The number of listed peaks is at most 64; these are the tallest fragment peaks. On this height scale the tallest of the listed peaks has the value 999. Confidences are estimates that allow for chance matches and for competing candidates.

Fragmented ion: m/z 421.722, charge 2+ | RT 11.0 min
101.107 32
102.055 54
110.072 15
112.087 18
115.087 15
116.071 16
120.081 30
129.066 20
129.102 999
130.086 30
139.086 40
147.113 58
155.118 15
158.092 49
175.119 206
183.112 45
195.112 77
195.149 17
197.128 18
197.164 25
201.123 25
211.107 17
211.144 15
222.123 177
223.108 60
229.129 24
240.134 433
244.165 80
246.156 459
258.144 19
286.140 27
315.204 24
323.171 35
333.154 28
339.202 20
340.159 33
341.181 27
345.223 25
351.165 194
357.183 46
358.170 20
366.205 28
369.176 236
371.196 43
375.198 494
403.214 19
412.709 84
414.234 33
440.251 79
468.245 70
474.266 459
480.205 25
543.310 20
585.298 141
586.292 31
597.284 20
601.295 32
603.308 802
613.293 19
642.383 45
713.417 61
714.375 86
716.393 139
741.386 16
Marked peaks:
| m/z | ion |
|---|---|
| 175.119 | y(1) |
| 246.156 | y(2) |
| 375.198 | y(3) |
| 474.266 | y(4) |
| 603.308 | y(5) |
| 366.205 | y(6)^2 |
| 240.134 | b(2) |
| 369.176 | b(3) |
| 468.245 | b(4) |
| 597.284 | b(5) |
| 158.092 | y(1)-17 |
| 229.129 | y(2)-17 |
| 357.183 | y(3)-18 |
| 358.170 | y(3)-17 |
| 585.298 | y(5)-18 |
| 714.375 | y(6)-17 |
| 222.123 | b(2)-18 |
| 223.108 | b(2)-17 |
| 351.165 | b(3)-18 |
| 341.181 | a(3) |
| 440.251 | a(4) |
| 258.144 | int(KE) |
| 101.107 | immonium K |
| 102.055 | immonium E |
| 112.087 | immonium R-17 |
Plausible peptides:
#1 (pyro)-QKEVEAR	very strong
Intensity explained: 65% | Bond coverage: 6 of 6 | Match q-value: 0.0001 | Protein match: Uncharacterized protein (AXG93_209s1180, A0A176VHK3) | Neutral mass: 841.429 Da

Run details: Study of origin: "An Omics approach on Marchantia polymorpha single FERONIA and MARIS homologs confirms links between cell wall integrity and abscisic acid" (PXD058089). Sample: Marchantia polymorpha. Recorded for this sample: run type: fraction series; material: thallus with rhizoids; pooled conditions: Tak-1, Tak-2, Mpfer-1, Mpmri-1; extract: strong cation exchange fractionation; fraction: SCX fraction 7. Digestion enzyme: trypsin. Setup: Q Exactive Plus, HCD.